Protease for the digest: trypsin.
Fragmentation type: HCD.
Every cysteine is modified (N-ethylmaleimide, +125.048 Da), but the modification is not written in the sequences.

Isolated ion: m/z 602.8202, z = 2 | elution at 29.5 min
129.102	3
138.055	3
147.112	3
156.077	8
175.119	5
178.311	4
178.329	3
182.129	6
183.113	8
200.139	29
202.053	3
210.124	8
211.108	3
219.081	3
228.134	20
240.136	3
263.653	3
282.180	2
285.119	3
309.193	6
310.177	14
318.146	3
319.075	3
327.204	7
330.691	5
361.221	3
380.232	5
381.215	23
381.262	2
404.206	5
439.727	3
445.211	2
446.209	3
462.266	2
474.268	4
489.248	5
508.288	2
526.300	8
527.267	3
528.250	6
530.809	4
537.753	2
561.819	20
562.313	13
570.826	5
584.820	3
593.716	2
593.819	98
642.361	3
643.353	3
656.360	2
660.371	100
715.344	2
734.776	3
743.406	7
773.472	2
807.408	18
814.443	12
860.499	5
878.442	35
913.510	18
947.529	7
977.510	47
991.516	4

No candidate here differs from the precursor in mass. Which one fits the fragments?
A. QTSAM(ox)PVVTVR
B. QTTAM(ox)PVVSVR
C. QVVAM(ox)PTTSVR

Option C. Ion matches (b and y): 1 for A, 2 for B and 12 for C.

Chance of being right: 99%
Assigned peaks: 175.119 y(1); 200.139 a(2); 210.124 b(2)-H2O; 211.108 b(2)-NH3; 219.081 AM(ox) internal; 228.134 b(2); 309.193 b(3)-H2O; 310.177 b(3)-NH3; 318.146 VAM(ox) internal; 327.204 b(3); 330.691 y(6)++; 361.221 y(3); 380.232 b(4)-H2O; 381.215 b(4)-NH3; 404.206 y(7)++; 439.727 y(8)++; 462.266 y(4); 527.267 b(5)-H2O; 528.250 b(5)-NH3; 570.826 parent-CH4SO++; 593.819 parent-H2O++; 642.361 y(6)-H2O; 643.353 y(6)-NH3; 660.371 y(6); 743.406 y(7)-CH4SO; 807.408 y(7); 814.443 y(8)-CH4SO; 878.442 y(8); 913.510 y(9)-CH4SO; 977.510 y(9)